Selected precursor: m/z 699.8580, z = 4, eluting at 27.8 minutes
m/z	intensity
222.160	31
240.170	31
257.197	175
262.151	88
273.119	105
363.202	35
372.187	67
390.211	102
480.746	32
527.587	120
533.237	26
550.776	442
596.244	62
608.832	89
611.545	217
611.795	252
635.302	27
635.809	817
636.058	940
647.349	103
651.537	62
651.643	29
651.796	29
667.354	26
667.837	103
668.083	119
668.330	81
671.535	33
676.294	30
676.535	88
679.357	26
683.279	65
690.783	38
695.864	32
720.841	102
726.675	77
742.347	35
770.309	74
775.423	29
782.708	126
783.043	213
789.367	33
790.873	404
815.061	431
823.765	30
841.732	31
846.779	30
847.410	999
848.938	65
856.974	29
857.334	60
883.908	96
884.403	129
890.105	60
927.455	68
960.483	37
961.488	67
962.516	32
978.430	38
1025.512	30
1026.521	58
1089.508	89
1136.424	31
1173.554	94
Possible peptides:
1) KKPPPAPEGKGEPGPNDVRGGEPDGSAR	probable
Modifications: none
Chemical formula: C118H190N38O41
Mass error: +2.8 ppm
Share of listed intensity explained: 79%
From protein: La-related protein 1 (LARP1, Q6PKG0)
Location: 27-54
Protein's organism: Homo sapiens
Neutral mass: 2795.403 Da
Stretches of unproven order: P5-A6, P7-K10, G11-E12, G14-D17, V18-D24, G25-R28
Fragment ions: 847.410 [y(26)+++] | 636.058 [y(26)++++ isotope] | 635.809 [y(26)++++] | 550.776 [y(11)++] | 815.061 [y(25)+++] | 790.873 [y(16)++] | 611.795 [y(25)++++ isotope] | 611.545 [y(25)++++] | 783.043 [y(24)+++ isotope] | 257.197 [b(2)] | 884.403 [y(18)++ isotope] | 782.708 [y(24)+++] | 527.587 [y(16)+++] | 668.083 [y(27)++++ isotope] | 667.837 [y(27)++++] | 390.211 [y(4)] | 883.908 [y(18)++] | 1173.554 [y(24)++] | 608.832 [b(12)++] | 1089.508 [y(22)++] | 668.330 [y(27)++++ 2nd isotope] | 726.675 [y(22)+++] | 372.187 [int(EGKG)] | 848.938 [b(17)++] | 890.105 [y(27)+++] | 742.347 [y(15)++] | 363.202 [int(PPPA)] | 240.170 [b(2)-NH3]

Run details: The analysed material came from Homo sapiens. The sample: strain: HEK293T; material: cells. The proteins were cleaved with trypsin. Fragmentation type: HCD.